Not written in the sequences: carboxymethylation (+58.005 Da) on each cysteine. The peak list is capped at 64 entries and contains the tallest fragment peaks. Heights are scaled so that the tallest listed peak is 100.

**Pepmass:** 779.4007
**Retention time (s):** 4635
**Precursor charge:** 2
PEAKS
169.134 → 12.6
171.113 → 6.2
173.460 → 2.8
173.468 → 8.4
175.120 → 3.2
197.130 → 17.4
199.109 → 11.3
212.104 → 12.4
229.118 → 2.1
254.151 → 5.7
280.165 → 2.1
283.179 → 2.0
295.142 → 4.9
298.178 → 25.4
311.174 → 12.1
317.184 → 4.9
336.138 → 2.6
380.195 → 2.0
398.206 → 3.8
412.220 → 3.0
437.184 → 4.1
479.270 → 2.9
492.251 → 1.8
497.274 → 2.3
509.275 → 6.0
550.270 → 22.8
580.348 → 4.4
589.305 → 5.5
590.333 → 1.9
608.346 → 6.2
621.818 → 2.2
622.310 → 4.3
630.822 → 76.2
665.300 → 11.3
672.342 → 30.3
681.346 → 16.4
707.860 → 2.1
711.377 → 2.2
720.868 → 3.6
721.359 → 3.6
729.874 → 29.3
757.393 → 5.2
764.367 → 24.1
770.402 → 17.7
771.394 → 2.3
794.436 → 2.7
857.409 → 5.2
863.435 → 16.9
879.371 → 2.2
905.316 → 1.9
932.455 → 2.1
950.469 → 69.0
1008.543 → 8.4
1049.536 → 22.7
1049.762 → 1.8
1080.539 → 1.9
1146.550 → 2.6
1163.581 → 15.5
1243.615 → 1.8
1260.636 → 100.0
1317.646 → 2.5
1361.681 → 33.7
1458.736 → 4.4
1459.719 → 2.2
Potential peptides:
1) VPTPNVSVVDLTCR (confidence 99%)
Chemical formula: C66H112N18O23S | Calculated mass: 1556.7868 Da | Precursor error: +0.0 ppm | Measured neutral mass: 1556.787 Da | Residues whose order the peaks leave open: none
Peak identities:
169.13,a2
171.11,int. PT-28
175.12,y1
197.13,b2
199.11,int. PT
212.10,int. PN
229.12,int. DL
280.17,b3-18
298.18,b3
311.17,int. PNV
336.14,y2
398.21,int. PNVS
412.22,int. TPNV
437.18,y3
492.25,b5-17
497.27,int. PNVSV
509.28,b5
550.27,y4
580.35,a6
590.33,b6-18
608.35,b6
621.82,y11-18^2
622.31,y11-17^2
630.82,y11^2
665.30,y5
672.34,y12-18^2
681.35,y12^2
720.87,y13-18^2
721.36,y13-17^2
729.87,y13^2
764.37,y6
770.40,precursor-18^2
863.44,y7
932.46,y8-18
950.47,y8
1008.54,b10
1049.54,y9
1146.55,y10-17
1163.58,y10
1243.62,y11-17
1260.64,y11
1361.68,y12
1458.74,y13

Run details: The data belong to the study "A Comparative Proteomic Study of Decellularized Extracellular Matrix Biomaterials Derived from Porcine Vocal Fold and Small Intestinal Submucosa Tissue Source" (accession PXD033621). This one is from Sus scrofa. Recorded for this sample: material: small intestinal submucosa; treatment: decellularized (commercial). The peptides result from digestion with trypsin. Data were collected on Orbitrap Fusion.